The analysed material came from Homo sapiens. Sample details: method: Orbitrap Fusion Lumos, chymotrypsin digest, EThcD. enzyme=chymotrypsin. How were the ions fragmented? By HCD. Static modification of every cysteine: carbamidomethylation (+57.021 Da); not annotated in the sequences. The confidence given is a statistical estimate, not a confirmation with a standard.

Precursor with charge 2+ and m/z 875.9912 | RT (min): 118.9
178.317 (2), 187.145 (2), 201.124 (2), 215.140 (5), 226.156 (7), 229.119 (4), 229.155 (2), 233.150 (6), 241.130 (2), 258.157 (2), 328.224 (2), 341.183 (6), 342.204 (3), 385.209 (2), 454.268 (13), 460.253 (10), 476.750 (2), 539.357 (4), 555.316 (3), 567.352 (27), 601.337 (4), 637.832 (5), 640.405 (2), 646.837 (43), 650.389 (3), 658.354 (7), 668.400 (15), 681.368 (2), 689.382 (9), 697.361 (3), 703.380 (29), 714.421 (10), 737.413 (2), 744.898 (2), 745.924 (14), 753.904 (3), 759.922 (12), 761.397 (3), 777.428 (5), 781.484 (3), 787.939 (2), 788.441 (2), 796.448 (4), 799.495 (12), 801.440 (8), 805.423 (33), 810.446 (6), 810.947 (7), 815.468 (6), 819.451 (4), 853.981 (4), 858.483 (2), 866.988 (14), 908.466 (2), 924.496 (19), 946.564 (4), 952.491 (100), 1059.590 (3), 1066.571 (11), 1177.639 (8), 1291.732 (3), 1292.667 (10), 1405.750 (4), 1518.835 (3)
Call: TRTTPTFFPKDILTL (very strong)
Formula: C82H131N19O23
Error: +0.8 ppm
Bond coverage: 10 of 14
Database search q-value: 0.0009
Source protein: Lysosomal alpha-glucosidase (GAA, P10253)
Measured neutral mass: 1749.968 Da
Interpreted peaks: 233.150: y2, 799.495: y7, 946.564: y8, 1291.732: y11, 258.157: b2, 460.253: b4, 658.354: b6, 805.423: b7, 952.491: b8, 476.750: b8 2+, 1177.639: b10, 1292.667: b11, 646.837: b11 2+, 1405.750: b12, 703.380: b12 2+, 1518.835: b13, 759.922: b13 2+, 810.446: b14 2+, 215.140: y2-H2O, 328.224: y3-H2O, 781.484: y7-H2O, 241.130: b2-NH3, 637.832: b11-H2O 2+, 801.440: b14-H2O 2+, 777.428: a7, 924.496: a8, 866.988: p-H2O 2+, 201.124: internal DI-CO, 226.156: internal PK, 229.119: internal DI, 341.183: internal PKD, 342.204: internal DIL, 454.268: internal PKDI, 567.352: internal PKDIL, 668.400: internal PKDILT, 810.947: b14 2+ isotope